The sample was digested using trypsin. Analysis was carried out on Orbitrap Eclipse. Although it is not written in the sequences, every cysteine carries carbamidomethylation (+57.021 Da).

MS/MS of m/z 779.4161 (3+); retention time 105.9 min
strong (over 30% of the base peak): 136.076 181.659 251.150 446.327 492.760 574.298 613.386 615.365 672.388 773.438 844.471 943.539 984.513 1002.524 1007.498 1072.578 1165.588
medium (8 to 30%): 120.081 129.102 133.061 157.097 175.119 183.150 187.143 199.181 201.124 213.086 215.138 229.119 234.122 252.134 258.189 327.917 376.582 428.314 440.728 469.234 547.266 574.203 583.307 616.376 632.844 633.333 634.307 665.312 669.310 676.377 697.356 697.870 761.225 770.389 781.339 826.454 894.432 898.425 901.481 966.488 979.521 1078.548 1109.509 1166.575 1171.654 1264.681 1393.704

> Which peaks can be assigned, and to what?
175.12: y1, 615.37: y5, 672.39: y6, 773.44: y7, 844.47: y8, 943.54: y9, 1072.58: y10, 1171.65: y11, 251.15: b2, 901.48: b8, 1002.52: b9, 1165.59: b10, 583.31: b10^2, 1264.68: b11, 632.84: b11^2, 1393.70: b12, 697.36: b12^2, 826.45: y8-18, 770.39: b7-18, 984.51: b9-18, 492.76: b9-18^2, 574.30: b10-18^2, 966.49: b18-18^2, 187.14: internal LT-28, 201.12: internal DL-28, 213.09: internal PD, 215.14: internal LT, 229.12: internal DL, 136.08: imm Y

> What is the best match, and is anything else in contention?
LHPDLPDLTYVEVATGPMVIR
How sure: 99%
Probably mixed in: GVEFIAINTDAQALLM[+15.9949]SDADVK [z=3] - 157.10: b2, 634.31: y6, 781.34: y7, 894.43: y8, 1078.55: y10